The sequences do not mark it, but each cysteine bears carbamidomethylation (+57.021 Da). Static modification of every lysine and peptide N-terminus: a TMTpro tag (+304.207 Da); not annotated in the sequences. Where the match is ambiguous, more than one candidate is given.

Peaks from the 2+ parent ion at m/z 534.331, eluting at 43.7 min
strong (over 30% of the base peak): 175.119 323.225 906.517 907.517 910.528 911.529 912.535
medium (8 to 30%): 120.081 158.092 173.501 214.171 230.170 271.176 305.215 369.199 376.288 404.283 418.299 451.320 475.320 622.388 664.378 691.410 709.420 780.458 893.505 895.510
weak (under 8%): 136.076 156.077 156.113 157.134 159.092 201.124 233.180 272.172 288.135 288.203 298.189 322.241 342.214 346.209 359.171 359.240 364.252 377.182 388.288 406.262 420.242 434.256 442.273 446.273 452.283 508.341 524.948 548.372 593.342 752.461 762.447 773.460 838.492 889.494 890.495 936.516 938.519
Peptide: VAFSALR
Probability correct: 0.50
Alternative assignments: VAFSAIR [0.50]
These differ only by I and L, which have the same mass.
Marked peaks under the best match:
120.081 imm F
158.092 y1-NH3
175.119 y1
271.176 y2-NH3
288.203 y2
305.215 tag ion
342.214 y3-NH3
359.240 y3
376.288 a1
377.182 internal AFSA
404.283 b1
446.273 y4
475.320 b2
593.342 y5
622.388 b3
664.378 y6
691.410 b4-H2O
709.420 b4
752.461 a5
762.447 b5-H2O
780.458 b5

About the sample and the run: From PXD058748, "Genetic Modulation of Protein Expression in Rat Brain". The sample analysed here came from Rattus norvegicus. Recorded for this sample: material: whole brain. Proteins were digested with trypsin. Run on Orbitrap Fusion, fragmented with HCD.